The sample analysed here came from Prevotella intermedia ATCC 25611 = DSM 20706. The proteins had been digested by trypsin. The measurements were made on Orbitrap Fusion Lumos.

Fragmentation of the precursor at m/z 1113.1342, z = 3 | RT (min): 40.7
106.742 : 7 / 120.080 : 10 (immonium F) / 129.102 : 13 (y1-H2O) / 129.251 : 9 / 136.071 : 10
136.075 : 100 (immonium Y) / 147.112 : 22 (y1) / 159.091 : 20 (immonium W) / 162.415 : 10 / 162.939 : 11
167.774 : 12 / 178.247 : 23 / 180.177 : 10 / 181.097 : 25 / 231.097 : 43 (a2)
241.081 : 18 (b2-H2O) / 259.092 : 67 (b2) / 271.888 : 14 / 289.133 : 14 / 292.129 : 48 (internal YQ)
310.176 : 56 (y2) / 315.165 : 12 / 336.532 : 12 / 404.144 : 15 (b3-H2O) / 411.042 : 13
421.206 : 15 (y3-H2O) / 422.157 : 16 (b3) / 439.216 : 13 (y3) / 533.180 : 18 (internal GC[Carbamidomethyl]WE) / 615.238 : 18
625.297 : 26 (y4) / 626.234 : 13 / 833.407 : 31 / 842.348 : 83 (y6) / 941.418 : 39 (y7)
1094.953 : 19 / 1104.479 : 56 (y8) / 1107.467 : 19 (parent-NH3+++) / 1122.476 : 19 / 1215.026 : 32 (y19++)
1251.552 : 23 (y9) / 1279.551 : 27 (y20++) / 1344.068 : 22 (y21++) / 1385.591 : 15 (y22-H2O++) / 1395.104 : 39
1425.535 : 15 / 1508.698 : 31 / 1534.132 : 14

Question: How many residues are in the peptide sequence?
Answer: Its length is 26 residues.

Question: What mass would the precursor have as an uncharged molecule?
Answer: A neutral mass of 3336.381 Da follows from (m/z − 1.00728) × 3.

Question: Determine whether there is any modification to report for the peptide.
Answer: Yes. The peptide carries the following: carbamidomethylation on C22.

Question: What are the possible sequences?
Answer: EEYQTEEGEAKRDDENYFYVGC[Carbamidomethyl]WEYK, probability 0.99

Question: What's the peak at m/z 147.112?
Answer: m/z: 147.112 | Ion: y1 | Description: the last residue (K), charge 1+

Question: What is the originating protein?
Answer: succinate dehydrogenase (sdhA, A0A0S3UKA6), residues 607 to 632.

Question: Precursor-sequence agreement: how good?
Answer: With a calculated m/z of 1113.1349, the error comes to -0.7 ppm.